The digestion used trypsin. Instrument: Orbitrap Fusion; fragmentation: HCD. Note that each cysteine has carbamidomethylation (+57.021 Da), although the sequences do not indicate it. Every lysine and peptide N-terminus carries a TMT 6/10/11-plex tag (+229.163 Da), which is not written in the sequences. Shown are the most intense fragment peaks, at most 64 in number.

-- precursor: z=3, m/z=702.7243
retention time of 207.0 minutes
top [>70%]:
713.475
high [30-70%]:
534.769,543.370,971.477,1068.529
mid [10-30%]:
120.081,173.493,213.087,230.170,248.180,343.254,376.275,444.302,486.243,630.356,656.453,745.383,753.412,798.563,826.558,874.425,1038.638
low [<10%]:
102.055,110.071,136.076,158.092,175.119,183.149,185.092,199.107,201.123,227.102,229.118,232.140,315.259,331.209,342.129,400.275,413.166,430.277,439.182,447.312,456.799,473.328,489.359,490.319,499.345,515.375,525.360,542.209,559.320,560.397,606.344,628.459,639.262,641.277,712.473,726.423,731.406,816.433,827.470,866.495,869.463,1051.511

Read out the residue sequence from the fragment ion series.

Neutral precursor mass: 2105.151 Da, from m/z 702.7243 at charge 3+.

Reading from the C-terminal end, the y series starts at water plus a proton (19.018):
y1 175.119: +156.101 = R
y2 232.140: +57.021 = G
y3 331.209: +99.069 = V
y4 430.277: +99.068 = V
y5 559.320: +129.043 = E
y6 630.356: +71.036 = A
y7 745.383: +115.027 = D
y8 874.425: +129.042 = E
y9 971.477: +97.052 = P
y10 1068.529: +97.052 = P
Last y ion to whole peptide (MH+): 1037.63 = a gap that this step does not resolve

b-ion series, N-terminus onward, starting at 1.007 (a proton):
b1 343.254: +342.247 = L/I with the terminal +229.16
b2 444.302: +101.048 = T
b3 543.370: +99.068 = V
b4 656.453: +113.083 = L/I
b5 713.475: +57.022 = G
b6 826.558: +113.083 = L/I
b8 1038.638: +212.080 = maybe D + P; order not shown

These steps get as far as LTVLGL[gap 212.080]PPEDAEVVGR, leaving the gaps open. Any L could be I.

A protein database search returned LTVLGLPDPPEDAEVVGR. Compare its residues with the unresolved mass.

212.080 Da is PD, whose residues add up to 212.080.
Its calculated mass is 2105.157 Da, and the precursor gives 2105.151.

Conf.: very strong, 99%
Fragment assignments:
713.475  b5
534.769  y10²⁺
971.477  y9
1068.529  y10
543.370  b3
230.170  tag ion
826.558  b6
656.453  b4
213.087  internal PD
486.243  y9²⁺
444.302  b2
745.383  y7
630.356  y6
874.425  y8
798.563  a6
343.254  b1
1038.638  b8
515.375  a3
430.277  y4
175.119  y1
185.092  internal PD-CO
232.140  y2
439.182  internal DPPE
342.129  internal PED
199.107  internal PE-CO
315.259  a1
227.102  internal PE
559.320  y5
331.209  y3
1051.511  y10-NH3
639.262  internal PPEDAE
525.360  b3-H2O
542.209  internal PEDAE
201.123  internal TV
102.055  E immonium
628.459  a4
641.277  internal PEDAEV
413.166  internal PEDA
229.118  internal EV
158.092  y1-NH3
Probable second peptide in the scan: AFTGFIVEADTPGVQIGR (3+, m/z 703.05): b4 606.344, y7 726.423, b5 753.412, y8 827.470, b6 866.495